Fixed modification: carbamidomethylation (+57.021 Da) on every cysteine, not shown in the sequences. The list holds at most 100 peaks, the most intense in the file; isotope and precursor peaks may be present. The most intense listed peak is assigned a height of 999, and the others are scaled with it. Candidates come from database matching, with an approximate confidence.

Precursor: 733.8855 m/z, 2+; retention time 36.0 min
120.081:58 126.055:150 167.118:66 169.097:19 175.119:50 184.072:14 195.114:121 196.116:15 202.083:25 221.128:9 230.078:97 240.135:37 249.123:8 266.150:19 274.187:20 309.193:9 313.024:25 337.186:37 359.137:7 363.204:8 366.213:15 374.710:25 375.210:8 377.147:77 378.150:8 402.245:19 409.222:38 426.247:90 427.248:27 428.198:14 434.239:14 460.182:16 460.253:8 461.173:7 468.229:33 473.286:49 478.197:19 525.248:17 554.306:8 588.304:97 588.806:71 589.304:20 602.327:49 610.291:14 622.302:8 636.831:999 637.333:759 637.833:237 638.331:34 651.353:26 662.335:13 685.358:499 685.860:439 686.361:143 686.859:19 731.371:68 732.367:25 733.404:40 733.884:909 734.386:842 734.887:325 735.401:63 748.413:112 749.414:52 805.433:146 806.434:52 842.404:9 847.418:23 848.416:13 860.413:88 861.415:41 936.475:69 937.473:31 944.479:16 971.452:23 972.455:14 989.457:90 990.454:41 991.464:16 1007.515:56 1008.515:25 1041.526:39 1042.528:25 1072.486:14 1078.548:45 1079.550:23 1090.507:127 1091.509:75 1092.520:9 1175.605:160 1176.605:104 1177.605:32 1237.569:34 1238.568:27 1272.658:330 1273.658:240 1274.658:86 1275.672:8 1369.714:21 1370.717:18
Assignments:
167.12 a2
169.10 int(PA)
175.12 y1
195.11 b2
196.12 b2+i
240.14 int(PAA)
266.15 int(PPA)
337.19 int(PPAA)
363.20 int(PPPA)
374.71 y8(2+)
375.21 y8(2+)+i
409.22 y4-NH3
426.25 y4
427.25 y4+i
428.20 int(PAAMG)
434.24 int(PPPAA)
460.25 b5
468.23 int(PPAAM)
525.25 int(PPAAMG)
554.31 y6
588.30 y13(2+)
588.81 y13(2+)+i
589.30 y13(2+)+2i
636.83 y14(2+)
637.33 y14(2+)+i
637.83 y14(2+)+2i
638.33 y14(2+)+3i
651.35 y7
662.34 b7
685.36 y15(2+)
685.86 y15(2+)+i
686.36 y15(2+)+2i
686.86 y15(2+)+3i
733.88 p(2+)
734.39 p(2+)+i
734.89 p(2+)+2i
748.41 y8
749.41 y8+i
805.43 y9
806.43 y9+i
936.48 y10
937.47 y10+i
1007.52 y11
1008.52 y11+i
1041.53 b12
1042.53 b12+i
1078.55 y12
1079.55 y12+i
1175.61 y13
1176.61 y13+i
1177.61 y13+2i
1272.66 y14
1273.66 y14+i
1274.66 y14+2i
1275.67 y14+3i
1369.71 y15
1370.72 y15+i
Best candidate: PPPPAAMGPPGAPPGR, probability 99%
Modifications: none
Molecular formula: C66H103N19O17S
Calculated monoisotopic mass: 1465.7500 Da
Mass error: +4.4 ppm
Intensity explained: 83%
Bonds covered: 12 of 15
Source protein: Segment polarity protein dishevelled homolog DVL-3 (DVL3, Q92997)
Protein positions: 670-685
Protein's organism: Homo sapiens
Order not shown by the fragments: G11-A12, P13-G15

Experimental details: Biological source: Homo sapiens. Fragment ions were generated by HCD.